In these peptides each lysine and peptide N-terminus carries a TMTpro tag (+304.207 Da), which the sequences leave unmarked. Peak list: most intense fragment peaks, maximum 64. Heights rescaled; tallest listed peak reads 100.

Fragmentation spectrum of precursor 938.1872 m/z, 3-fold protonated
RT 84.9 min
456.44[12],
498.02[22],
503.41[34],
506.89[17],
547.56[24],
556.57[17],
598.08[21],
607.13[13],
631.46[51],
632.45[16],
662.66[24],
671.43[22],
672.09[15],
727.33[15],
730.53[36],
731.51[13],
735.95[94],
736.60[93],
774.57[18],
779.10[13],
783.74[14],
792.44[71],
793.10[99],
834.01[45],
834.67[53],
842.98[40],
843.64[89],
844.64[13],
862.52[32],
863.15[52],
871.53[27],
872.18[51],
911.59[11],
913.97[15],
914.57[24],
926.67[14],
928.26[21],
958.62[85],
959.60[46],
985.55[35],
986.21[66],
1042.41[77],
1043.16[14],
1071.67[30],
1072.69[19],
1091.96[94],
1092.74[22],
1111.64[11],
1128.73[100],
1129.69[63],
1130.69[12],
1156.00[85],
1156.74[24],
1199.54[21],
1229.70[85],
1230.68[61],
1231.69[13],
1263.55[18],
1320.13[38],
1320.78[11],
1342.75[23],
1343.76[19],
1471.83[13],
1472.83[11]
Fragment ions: 503.41 y4; 631.46 y5; 730.53 y6; 843.64 y7; 958.62 y8; 1071.67 y9; 1128.73 y10; 1229.70 y11; 1342.75 y12; 672.09 y12 2+; 1471.83 y13; 736.60 y13 2+; 774.57 b4; 911.59 b5; 456.44 b5 2+; 506.89 b6 2+; 1111.64 b7; 556.57 b7 2+; 671.43 b9 2+; 735.95 b10 2+; 792.44 b11 2+; 842.98 b12 2+; 871.53 b13 2+; 928.26 b14 2+; 985.55 b15 2+; 1042.41 b16 2+; 1091.96 b17 2+; 1156.00 b18 2+; 1199.54 b19 2+; 1263.55 b20 2+; 1320.13 b21 2+; 783.74 b11-H2O 2+; 607.13 b8 2+ or y11-NH3 2+; 632.45 y5 13C; 731.51 y6 13C; 844.64 y7 13C; 959.60 y8 13C; 1072.69 y9 13C; 1129.69 y10 13C; 1230.68 y11 13C; 1343.76 y12 13C; 1472.83 y13 13C
Peptide candidates:
1. LQVEHTVTEEITGIDLVQSQIR, probability 99%
Calculated mass: 2811.5303 Da; Explained intensity: 72%; Bond coverage: 17 of 21; Protein: Pyruvate carboxylase (Pcb, Q0E9E2); Protein positions: 331-352; Observed mass: 2811.540 Da

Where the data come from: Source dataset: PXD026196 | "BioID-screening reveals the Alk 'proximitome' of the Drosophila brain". Taxonomy: Drosophila melanogaster. Sample details: material: larval brain; extract: streptavidin pull-down of biotinylated proteins. The sample was digested using trypsin. Fragmentation by CID; spectra measured on Orbitrap Fusion Lumos. Fragment tolerance: 0.5 m/z.